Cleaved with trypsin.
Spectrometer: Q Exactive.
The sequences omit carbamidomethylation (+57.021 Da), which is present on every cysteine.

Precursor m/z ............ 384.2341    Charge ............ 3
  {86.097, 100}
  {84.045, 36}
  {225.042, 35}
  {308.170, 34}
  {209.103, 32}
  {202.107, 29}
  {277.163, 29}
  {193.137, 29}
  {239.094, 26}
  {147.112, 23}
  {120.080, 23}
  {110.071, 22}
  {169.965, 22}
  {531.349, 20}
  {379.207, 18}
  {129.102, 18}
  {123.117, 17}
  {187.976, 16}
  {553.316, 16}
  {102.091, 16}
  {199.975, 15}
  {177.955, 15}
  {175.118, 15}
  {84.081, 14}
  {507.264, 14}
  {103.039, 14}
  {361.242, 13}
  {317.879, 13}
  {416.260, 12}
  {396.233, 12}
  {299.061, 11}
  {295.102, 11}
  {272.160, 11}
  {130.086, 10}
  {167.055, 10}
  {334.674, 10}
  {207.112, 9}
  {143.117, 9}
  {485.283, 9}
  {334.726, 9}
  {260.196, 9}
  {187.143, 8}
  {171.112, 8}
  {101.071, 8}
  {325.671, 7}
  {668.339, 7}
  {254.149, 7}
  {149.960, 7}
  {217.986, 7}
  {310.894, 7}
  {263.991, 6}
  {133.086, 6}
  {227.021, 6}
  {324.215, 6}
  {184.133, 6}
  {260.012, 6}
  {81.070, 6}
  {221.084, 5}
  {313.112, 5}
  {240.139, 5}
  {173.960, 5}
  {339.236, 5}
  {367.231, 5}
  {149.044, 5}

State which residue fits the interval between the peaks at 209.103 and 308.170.
Between the peaks lies a gap of 99.067, matching valine (V), for which the residue mass is 99.068.

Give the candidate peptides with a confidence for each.
AHVAQLGLTIK
Confidence in the match: 99%

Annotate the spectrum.
- L/I immonium, 86.097
- Q-NH3 immonium, 84.045
- b3, 308.170
- b2, 209.103
- y1, 147.112
- H immonium, 110.071
- y5, 531.349
- b4, 379.207
- y1-H2O, 129.102
- K-NH3 immonium, 84.081
- b5, 507.264
- y3, 361.242
- internal-GLT, 272.160
- y1-NH3, 130.086
- y2, 260.196
- Q immonium, 101.071
- internal-GLT-H2O, 254.149